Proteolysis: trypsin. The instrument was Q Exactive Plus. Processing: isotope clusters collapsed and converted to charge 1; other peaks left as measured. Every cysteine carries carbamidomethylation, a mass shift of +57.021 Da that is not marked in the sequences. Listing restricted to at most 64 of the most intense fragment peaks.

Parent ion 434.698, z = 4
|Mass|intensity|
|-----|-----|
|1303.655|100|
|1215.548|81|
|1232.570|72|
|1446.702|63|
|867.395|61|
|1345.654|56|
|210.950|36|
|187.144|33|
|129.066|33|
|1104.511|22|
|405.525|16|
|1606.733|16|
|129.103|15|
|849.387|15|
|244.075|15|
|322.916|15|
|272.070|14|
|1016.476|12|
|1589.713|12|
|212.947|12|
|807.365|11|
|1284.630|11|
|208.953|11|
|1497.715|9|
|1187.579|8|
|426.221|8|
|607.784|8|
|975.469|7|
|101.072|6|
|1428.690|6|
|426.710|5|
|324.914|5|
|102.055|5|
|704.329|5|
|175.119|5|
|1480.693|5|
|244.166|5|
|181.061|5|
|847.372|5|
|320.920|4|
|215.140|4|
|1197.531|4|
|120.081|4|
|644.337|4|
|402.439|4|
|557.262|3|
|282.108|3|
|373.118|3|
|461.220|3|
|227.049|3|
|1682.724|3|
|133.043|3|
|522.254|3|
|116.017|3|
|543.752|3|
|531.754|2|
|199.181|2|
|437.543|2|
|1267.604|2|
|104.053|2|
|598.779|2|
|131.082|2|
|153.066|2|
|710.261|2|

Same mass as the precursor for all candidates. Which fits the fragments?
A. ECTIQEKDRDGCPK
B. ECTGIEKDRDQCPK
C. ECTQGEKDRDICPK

Answer A: ECTIQEKDRDGCPK. For the b and y ions, the match counts are 9 for A, 4 for B and 4 for C.

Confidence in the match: 99%
Assignments:
  1215.548 y10-NH3
  1232.570 y10
  1446.702 y12
  1345.654 y11
  187.144 int TI-CO
  1104.511 y9
  1606.733 y13
  129.103 y1-H2O
  272.070 b2-H2O
  1589.713 y13-NH3
  607.784 y10-H2O++
  975.469 y8
  101.072 imm Q
  1428.690 y12-H2O
  102.055 a1
  244.166 y2
  847.372 y7
  215.140 int TI
  402.439 y13++++
  373.118 b3-H2O
  461.220 y4
  133.043 imm C(cam)
  543.752 y9-H2O++